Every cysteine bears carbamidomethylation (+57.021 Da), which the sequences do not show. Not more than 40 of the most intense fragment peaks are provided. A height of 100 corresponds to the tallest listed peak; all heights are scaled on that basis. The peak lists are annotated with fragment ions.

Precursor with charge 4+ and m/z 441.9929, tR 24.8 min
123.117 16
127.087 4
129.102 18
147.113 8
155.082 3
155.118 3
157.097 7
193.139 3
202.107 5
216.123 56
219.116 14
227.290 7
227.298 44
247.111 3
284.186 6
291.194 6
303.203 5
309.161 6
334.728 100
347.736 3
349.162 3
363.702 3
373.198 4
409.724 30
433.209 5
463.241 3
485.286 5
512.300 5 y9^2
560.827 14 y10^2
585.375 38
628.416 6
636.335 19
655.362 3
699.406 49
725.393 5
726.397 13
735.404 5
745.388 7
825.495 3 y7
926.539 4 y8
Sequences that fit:
  GAPHNPAPPTSTVIHIR: good
Chemical formula: C78H125N25O22
Error: -0.3 ppm
Cleavages seen: 4 of 16
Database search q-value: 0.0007
Species: Homo sapiens
Peptide ends: one end was not made by the enzyme

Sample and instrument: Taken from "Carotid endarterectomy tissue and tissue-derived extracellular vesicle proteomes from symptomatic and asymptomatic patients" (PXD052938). Source species: Homo sapiens. Proteins were cut into peptides with trypsin. Instrument: Orbitrap Exploris 480; fragmentation: HCD.